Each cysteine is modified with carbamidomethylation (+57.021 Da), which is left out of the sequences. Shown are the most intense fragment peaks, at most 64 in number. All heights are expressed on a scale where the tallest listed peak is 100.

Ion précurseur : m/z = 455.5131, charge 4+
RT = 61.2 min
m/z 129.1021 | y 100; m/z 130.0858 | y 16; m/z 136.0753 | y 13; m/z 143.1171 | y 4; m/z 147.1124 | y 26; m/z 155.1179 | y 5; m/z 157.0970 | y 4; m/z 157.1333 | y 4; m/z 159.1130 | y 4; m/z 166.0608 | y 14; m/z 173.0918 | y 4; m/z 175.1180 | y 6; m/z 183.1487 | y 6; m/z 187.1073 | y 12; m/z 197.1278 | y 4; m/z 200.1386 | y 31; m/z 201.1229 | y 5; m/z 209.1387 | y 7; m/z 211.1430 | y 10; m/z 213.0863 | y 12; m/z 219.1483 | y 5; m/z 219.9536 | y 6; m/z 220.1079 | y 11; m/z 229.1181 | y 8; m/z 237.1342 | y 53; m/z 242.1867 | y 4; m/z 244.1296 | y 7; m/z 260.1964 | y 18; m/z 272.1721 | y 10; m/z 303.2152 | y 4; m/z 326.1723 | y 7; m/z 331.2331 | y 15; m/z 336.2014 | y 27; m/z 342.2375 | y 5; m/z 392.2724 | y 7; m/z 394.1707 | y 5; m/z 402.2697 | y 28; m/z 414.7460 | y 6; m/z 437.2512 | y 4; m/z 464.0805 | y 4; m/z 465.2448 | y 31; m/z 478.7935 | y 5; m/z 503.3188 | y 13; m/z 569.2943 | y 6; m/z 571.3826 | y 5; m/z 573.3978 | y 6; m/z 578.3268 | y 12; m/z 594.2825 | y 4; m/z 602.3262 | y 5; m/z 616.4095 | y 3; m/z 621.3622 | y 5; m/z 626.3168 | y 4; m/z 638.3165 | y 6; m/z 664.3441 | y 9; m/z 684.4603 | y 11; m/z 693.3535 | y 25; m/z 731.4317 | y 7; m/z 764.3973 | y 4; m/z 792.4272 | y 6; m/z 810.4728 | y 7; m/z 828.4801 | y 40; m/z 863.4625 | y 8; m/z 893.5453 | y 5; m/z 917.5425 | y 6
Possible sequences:
#1 VHVELDVAKPDLTAALK [almost certain]
Chemical formula: C82H139N21O25
Error: -1.0 ppm
Intensity explained: 73%
Species: Homo sapiens
Measured neutral mass: 1818.023 Da
Peptide ends: one end was not made by the enzyme
Order taken from the database: V1-H2
Peak assignments: 129.1021: y(1)-H2O, 130.0858: y(1)-NH3, 147.1124: y(1), 173.0918: int. TA, 200.1386: int. AK, 201.1229: int. VE-CO, 209.1387: a(2), 213.0863: int. PD, 229.1181: int. VE, 237.1342: b(2), 242.1867: y(2)-H2O, 244.1296: int. TAA, 260.1964: y(2), 326.1723: int. PDL, 331.2331: y(3), 336.2014: b(3), 402.2697: y(4), 414.7460: y(8)²⁺, 437.2512: a(4), 465.2448: b(4), 478.7935: y(9)²⁺, 503.3188: y(5), 569.2943: int. PDLTAA, 578.3268: b(5), 602.3262: b(11)²⁺, 616.4095: y(6), 621.3622: y(12)²⁺, 693.3535: b(6), 731.4317: y(7), 792.4272: b(7), 810.4728: y(8)-H2O, 828.4801: y(8), 863.4625: b(8)

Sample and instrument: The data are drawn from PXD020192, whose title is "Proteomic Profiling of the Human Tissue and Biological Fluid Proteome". The biological source of the sample is Homo sapiens. Experimental condition: material: medulla oblongata; clinical group: normal. enzyme=trypsin. Fragmentation: HCD; instrument: Q Exactive HF.